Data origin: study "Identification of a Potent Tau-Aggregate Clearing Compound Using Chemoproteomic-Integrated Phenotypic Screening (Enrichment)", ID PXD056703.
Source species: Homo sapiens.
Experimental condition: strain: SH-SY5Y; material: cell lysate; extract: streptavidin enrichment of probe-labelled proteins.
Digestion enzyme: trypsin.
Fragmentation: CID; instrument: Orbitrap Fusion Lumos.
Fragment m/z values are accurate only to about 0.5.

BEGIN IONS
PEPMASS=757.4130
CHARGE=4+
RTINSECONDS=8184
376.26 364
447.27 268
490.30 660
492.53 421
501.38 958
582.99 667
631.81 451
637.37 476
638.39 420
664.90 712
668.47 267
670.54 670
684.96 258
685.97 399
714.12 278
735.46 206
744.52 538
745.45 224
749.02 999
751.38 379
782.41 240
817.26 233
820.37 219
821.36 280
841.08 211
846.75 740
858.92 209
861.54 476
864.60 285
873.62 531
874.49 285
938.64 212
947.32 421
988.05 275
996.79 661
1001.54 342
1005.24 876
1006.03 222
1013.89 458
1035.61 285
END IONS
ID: QK[+229.1629]VEGTEPTTAFNLFVGNLNFNK[+229.1629]
Assignment confidence: 0.99
Modifications: a TMT 6/10/11-plex tag on K2 and a TMT 6/10/11-plex tag on K23
Elemental formula: C132[13C]8H218N32[15N]2O40
Theoretical neutral mass: 3025.6279 Da
Error: -1.6 ppm
Matched intensity: 34%
Cleavages seen: 9 of 22
Taxon: Homo sapiens
Neutral mass: 3025.623 Da
Fragment assignments:
501.38  b(7)²⁺
996.79  b(16)²⁺
490.30  y(2)
873.62  b(14)²⁺
637.37  y(3)
1013.89  y(16)²⁺
947.32  b(15)²⁺
751.38  y(4)
376.26  y(1)
1001.54  b(7)
1035.61  y(7)
817.26  b(13)²⁺